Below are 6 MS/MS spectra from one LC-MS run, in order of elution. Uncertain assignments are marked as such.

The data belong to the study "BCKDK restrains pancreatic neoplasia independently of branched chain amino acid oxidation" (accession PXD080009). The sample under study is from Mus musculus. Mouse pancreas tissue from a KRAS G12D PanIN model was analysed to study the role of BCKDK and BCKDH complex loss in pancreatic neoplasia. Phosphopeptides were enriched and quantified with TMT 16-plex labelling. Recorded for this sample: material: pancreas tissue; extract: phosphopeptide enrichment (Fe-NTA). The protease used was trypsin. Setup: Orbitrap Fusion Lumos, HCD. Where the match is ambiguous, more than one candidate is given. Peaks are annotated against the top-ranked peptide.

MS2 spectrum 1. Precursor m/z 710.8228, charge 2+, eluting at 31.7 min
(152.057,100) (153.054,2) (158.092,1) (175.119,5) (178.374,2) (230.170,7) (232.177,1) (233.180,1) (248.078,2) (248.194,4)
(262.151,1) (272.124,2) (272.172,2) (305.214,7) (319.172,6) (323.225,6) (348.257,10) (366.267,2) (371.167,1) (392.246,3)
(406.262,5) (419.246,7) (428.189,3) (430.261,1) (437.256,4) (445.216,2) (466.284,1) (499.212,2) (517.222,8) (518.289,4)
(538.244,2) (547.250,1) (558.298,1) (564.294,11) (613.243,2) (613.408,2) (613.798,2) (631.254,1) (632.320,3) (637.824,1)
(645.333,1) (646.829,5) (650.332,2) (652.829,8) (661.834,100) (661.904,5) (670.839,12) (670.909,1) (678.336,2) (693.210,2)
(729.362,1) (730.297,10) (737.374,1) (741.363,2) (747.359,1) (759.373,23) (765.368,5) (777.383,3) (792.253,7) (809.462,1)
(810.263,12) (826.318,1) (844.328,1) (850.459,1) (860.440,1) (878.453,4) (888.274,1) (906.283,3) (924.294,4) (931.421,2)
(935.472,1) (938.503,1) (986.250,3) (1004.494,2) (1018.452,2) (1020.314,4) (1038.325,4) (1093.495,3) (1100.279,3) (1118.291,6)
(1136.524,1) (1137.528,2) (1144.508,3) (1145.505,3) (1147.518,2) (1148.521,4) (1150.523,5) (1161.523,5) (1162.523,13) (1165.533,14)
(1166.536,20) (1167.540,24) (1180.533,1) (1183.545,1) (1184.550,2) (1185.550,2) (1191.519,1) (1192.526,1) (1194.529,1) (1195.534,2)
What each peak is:
ion	m/z
y1 +R	175.119
y2 +S	262.151
y3 +G	319.172
b1 +(tmtpro)-S	392.246
b3 +GD	564.294
b5 +GG	678.336
b6 +S	765.368
b7 +L	878.453
b8 +G	935.472
y1-NH3	158.092
y5-H3PO4	445.216
y6-H3PO4	558.298
y7-H3PO4	645.333
y9-H3PO4	759.373
y11-H3PO4	931.421
b6-H2O	747.359
b7-H2O	860.440
b9-H3PO4	1004.494
a6	737.374
a7	850.459
parent-H3PO4 2+	661.834
tag ion	305.214
Ranked matches:
  (tmtpro)-SGDGGSLGS(ph)GSR | 99%
Theoretical neutral mass: 1419.6316 Da
Cleavages seen: 9 of 11
Protein match: Protein CDV3 (Cdv3, Q4VAA2)
Residues: 58-69

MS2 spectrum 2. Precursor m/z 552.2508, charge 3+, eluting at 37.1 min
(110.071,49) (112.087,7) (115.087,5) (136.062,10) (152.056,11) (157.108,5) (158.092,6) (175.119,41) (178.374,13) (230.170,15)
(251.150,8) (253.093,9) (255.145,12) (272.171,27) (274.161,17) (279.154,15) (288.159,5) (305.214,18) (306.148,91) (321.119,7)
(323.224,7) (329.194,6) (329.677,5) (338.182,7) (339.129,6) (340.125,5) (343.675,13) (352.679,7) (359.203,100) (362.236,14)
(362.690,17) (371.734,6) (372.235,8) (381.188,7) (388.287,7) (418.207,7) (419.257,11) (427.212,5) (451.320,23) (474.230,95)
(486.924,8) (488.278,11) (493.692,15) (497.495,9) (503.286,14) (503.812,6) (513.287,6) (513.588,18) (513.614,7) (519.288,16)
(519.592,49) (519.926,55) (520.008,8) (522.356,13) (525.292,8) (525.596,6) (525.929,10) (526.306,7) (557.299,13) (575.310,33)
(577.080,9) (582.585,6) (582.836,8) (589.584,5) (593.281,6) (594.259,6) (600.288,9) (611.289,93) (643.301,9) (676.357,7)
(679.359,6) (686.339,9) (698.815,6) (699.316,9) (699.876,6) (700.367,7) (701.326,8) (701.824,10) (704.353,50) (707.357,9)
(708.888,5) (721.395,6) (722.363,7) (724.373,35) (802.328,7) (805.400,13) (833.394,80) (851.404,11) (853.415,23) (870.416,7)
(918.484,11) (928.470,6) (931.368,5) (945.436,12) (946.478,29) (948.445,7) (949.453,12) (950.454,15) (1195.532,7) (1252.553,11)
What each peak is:
ion	m/z
y1 +R	175.119
y2 +P	272.171
y3 +S	359.203
y4 +D	474.230
y5 +H	611.289
y5 2+	306.148
y6 +L	724.373
y6 2+	362.690
y7 +E	853.415
y7 2+	427.212
b1 +(tmtpro)-G	362.236
b2 +G	419.257
b5 +S(ph)SE	802.328
b6 +E	931.368
y1-H2O	157.108
y1-NH3	158.092
y2-NH3	255.145
y5-H2O	593.281
y5-NH3	594.259
y7-H2O 2+	418.207
y11-H3PO4	1195.532
b3-H3PO4	488.278
b4-H3PO4	575.310
b5-H3PO4	704.353
b6-H3PO4	833.394
b7-H3PO4	946.478
b10-H3PO4 2+	643.301
parent-H3PO4 3+	519.592
internal LH	251.150
internal HD	253.093
internal HDS	340.125
Imm-H	110.071
Imm-R-NH3	112.087
tag ion	305.214
parent-H3PO4 3+ isotope	519.926
Ranked matches:
  (tmtpro)-GGS(ph)SEELHDSPR | 65%
  (tmtpro)-GGSS(ph)EELHDSPR | 35%
Localization is not certain.
Protein match: Hepatoma-derived growth factor-related protein 2 (Hdgfl2, Q3UMU9)
Residues: 626-637

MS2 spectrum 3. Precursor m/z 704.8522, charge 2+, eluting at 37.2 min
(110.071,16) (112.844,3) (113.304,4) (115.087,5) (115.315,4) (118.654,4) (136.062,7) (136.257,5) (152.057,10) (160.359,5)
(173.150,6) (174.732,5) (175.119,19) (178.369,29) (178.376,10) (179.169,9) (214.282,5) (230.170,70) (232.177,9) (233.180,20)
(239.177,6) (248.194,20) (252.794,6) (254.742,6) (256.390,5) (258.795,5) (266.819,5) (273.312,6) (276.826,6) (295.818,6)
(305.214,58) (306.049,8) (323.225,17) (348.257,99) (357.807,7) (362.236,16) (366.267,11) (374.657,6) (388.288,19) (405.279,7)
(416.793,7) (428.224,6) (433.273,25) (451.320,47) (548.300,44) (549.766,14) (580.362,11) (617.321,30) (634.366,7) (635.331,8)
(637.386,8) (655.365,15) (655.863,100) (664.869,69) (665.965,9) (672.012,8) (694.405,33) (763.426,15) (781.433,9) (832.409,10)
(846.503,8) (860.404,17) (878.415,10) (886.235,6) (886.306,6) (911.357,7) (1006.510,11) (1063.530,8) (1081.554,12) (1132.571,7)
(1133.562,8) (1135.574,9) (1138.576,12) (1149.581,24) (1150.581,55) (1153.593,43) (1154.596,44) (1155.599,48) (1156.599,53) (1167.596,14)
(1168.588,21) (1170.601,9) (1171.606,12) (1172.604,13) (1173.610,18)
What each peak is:
ion	m/z
y1 +K(tmtpro)	451.320
y2 +E	580.362
y3 +G	637.386
y4 +G	694.405
b1 +(tmtpro)-G	362.236
b2 +A	433.273
b3 +D	548.300
y5-H3PO4	763.426
b4-H3PO4	617.321
b7-H3PO4	860.404
a2	405.279
parent-H3PO4 2+	655.863
tag ion	305.214
Ranked matches:
  (tmtpro)-GADS(ph)GGEK(tmtpro) | 99%
Theoretical neutral mass: 1407.6892 Da
Cleavages seen: 7 of 7
Protein match: Protein PBDC1 (Pbdc1, Q9D0B6)
Residues: 181-188

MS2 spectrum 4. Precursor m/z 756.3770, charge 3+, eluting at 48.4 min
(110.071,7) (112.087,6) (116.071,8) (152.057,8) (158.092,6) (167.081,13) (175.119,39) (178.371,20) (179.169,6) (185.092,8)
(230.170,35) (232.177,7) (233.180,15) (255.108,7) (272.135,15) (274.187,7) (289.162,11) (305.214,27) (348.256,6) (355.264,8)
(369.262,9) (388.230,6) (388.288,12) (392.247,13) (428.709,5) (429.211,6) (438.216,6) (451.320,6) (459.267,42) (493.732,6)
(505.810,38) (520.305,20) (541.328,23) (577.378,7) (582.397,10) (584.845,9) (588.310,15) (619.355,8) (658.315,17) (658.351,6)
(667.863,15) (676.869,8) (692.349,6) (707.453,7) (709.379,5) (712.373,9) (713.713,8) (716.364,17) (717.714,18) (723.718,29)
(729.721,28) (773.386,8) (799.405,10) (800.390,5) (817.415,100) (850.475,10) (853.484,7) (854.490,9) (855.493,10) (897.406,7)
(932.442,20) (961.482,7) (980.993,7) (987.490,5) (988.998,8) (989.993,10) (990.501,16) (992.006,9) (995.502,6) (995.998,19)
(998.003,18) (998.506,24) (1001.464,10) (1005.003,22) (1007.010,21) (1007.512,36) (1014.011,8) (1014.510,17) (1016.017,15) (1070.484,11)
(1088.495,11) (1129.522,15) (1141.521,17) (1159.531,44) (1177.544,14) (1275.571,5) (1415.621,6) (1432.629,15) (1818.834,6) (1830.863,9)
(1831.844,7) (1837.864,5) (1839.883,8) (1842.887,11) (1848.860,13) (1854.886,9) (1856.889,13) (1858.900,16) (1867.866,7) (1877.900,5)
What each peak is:
ion	m/z
y1 +R	175.119
y2 +N	289.162
y3 +V	388.230
y4 +A	459.267
y5 +E	588.310
y6 +Q	716.364
y7 +T	817.415
y8 +D	932.442
b1 2+ +(tmtpro)-K(tmtpro)	369.262
b4 2+ +GTD	505.810
b5 2+ +A	541.328
b6 2+ +S	584.845
y1-NH3	158.092
y2-NH3	272.135
y7-H2O	799.405
y7-NH3	800.390
y9-H3PO4	1001.464
y10-H3PO4	1088.495
y11-H3PO4	1159.531
y14-H3PO4	1432.629
b7-H3PO4 2+	619.355
b8-H3PO4 2+	676.869
parent-H3PO4 3+	723.718
Imm-R-NH3	112.087
tag ion	305.214
Ranked matches:
  (tmtpro)-K(tmtpro)GTDASS(ph)DTQEAVNR | 95%
Theoretical neutral mass: 2266.1088 Da
Cleavages seen: 12 of 14
Protein match: DNA-directed RNA polymerase I subunit RPA34 (Polr1g, Q76KJ5)
Residues: 181-195

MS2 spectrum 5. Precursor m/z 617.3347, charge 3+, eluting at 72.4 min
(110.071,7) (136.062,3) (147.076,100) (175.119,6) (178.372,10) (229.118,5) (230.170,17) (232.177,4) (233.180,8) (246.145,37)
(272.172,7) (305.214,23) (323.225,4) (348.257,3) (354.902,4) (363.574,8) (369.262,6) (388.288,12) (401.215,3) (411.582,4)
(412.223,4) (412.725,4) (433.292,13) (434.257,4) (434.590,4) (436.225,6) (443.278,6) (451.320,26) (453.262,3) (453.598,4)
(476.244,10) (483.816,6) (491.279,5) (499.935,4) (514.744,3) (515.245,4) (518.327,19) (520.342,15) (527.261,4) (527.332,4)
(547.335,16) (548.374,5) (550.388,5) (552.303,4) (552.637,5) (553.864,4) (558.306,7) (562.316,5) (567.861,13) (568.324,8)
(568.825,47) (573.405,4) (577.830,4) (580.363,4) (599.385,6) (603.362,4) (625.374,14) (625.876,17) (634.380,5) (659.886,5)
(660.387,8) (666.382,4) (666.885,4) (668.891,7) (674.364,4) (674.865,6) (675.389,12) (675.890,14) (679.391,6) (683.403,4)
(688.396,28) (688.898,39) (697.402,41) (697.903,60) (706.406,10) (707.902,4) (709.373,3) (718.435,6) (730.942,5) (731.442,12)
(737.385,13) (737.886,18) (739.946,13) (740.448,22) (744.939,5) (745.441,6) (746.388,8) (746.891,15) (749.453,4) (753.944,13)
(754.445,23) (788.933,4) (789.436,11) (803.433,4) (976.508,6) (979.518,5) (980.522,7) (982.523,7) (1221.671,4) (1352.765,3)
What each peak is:
ion	m/z
y1 +Q	147.076
y2 +V	246.145
b1 2+ +(tmtpro)-K(tmtpro)	369.262
b2 2+ +Q	433.292
b3 2+ +T	483.816
b6 2+ +S(ph)VD	674.364
b8 2+ +SG	746.388
y2-NH3	229.118
b4-H3PO4 2+	518.327
b4-H2O 2+	558.306
b5-H3PO4 2+	567.861
b6-H3PO4 2+	625.374
b7-H3PO4 2+	668.891
b8-H3PO4 2+	697.402
b8-H2O 2+	737.385
b9-H3PO4 2+	753.944
tag ion	305.214
b6-H3PO4 2+ isotope	625.876
b6 2+ isotope	674.865
b8-H3PO4 2+ isotope	697.903
b8-H2O 2+ isotope	737.886
b8 2+ isotope	746.891
b9-H3PO4 2+ isotope	754.445
Ranked matches:
  (tmtpro)-K(tmtpro)QTS(ph)VDSGIVQ | 95%
Theoretical neutral mass: 1848.9843 Da
Cleavages seen: 7 of 10
Protein match: Dedicator of cytokinesis protein 1 (Dock1, Q8BUR4)
Residues: 1855-1865

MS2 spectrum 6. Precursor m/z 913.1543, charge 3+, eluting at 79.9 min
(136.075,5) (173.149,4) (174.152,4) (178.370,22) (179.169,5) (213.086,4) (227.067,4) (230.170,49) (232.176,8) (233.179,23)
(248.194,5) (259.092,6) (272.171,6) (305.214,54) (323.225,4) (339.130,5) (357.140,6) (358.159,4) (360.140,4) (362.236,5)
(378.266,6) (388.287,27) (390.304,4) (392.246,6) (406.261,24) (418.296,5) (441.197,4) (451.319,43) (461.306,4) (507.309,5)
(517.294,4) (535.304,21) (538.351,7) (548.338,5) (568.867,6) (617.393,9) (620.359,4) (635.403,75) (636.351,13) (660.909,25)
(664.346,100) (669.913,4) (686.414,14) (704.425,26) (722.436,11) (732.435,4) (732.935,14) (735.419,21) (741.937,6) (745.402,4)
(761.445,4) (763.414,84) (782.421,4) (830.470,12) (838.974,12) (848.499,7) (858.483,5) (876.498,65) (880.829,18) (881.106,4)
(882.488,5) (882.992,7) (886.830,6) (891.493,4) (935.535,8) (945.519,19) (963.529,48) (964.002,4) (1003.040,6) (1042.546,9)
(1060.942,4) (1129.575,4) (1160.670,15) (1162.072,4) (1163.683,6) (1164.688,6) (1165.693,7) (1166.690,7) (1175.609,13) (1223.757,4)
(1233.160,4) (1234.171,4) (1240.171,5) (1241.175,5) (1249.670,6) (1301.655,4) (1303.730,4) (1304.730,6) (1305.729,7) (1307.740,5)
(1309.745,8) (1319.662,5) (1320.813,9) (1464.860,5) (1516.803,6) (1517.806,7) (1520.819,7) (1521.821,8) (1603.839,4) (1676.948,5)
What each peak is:
ion	m/z
y1 +K(tmtpro)	451.319
y2 +S	538.351
y3 +P	635.403
b1 +(tmtpro)-T	406.261
b2 +E	535.304
b3 +E	664.346
b4 +V	763.414
b5 +L	876.498
b6 +S	963.529
b8 +PD	1175.609
b10 +GS	1319.662
y3-H2O	617.393
y4-H3PO4	704.425
y5-H3PO4 2+	568.867
y6-H3PO4	1223.757
y6-H2O	1303.730
y7-H3PO4	1320.813
y7-H3PO4 2+	660.909
y9-H3PO4	1464.860
y9-H3PO4 2+	732.935
y11-H3PO4	1676.948
y11-H3PO4 2+	838.974
y12-H3PO4 2+	882.488
b2-H2O	517.294
b4-H2O	745.402
b5-H2O	858.483
b6-H2O	945.519
b10-H2O	1301.655
b14-H3PO4 2+	1003.040
a1	378.266
a2	507.309
a3	636.351
a4	735.419
a5	848.499
a6	935.535
internal PD	213.086
internal EE	259.092
internal SPDG	357.140
internal EEV	358.159
tag ion	305.214
y12-H3PO4 2+ isotope	882.992
Ranked matches:
  (tmtpro)-TEEVLSPDGSPSK(tmtpro)S(ph)PSK(tmtpro) | 90%
  (tmtpro)-TEEVLSPDGSPS(ph)K(tmtpro)SPSK(tmtpro) | 5%
Localization is not certain.
Theoretical neutral mass: 2736.4404 Da
Cleavages seen: 11 of 16
Protein match: Gamma-adducin (Add3, Q9QYB5)
Residues: 668-684